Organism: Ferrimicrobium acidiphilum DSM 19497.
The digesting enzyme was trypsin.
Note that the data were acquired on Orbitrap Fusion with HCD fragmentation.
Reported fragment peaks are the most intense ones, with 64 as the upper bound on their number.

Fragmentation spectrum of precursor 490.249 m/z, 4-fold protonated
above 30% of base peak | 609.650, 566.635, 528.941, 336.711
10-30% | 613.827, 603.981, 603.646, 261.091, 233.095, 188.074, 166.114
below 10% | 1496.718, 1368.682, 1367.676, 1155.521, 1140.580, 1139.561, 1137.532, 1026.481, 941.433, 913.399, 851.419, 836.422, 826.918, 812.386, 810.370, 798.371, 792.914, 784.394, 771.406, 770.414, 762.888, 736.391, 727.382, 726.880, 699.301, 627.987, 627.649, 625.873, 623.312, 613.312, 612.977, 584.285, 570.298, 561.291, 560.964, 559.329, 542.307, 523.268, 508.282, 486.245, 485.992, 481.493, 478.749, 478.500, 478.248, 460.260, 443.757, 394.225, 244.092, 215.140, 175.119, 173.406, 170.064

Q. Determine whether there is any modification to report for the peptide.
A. No modification to report.

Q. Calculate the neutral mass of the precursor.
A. The m/z less the proton mass (1.00728), all multiplied by 4, is 1956.967 Da.

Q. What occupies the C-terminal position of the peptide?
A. That is arginine (R).

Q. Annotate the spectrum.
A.
y2(2+) 166.11
y1 175.12
a2 233.10
internal NE 244.09
b2 261.09
y5(2+) 336.71
y6(2+) 394.23
y7(2+) 443.76
y3 460.26
precursor-NH3(4+) 485.99
precursor-NH3(4+) iso1 486.25
y8(2+) 508.28
y13(3+) 528.94
y4-NH3 542.31
y4 559.33
y14(3+) 566.64
y15(3+) 609.65
y10(2+) 613.83
y12-NH3(2+) 726.88
y12-NH3(2+) iso1 727.38
y6-NH3 770.41
y13-NH3(2+) 784.39
y13(2+) 792.91

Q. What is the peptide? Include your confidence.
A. MEIDSRPNEVDIVERR
Posterior probability: 99%
Competing matches: none in contention

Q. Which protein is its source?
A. Chaperone protein ClpB (clpB, A0A0D8FVV8), residues 391 to 406.

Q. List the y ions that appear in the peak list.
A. y1, y2, y3, y4, y5, y6, y7, y8, y10, y13, y14 and y15.

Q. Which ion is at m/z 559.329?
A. The signal at m/z 559.329 corresponds to y4, namely the last 4 residues (VERR), charge 1+.

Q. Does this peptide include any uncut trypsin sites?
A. Uncut after R15; total 1.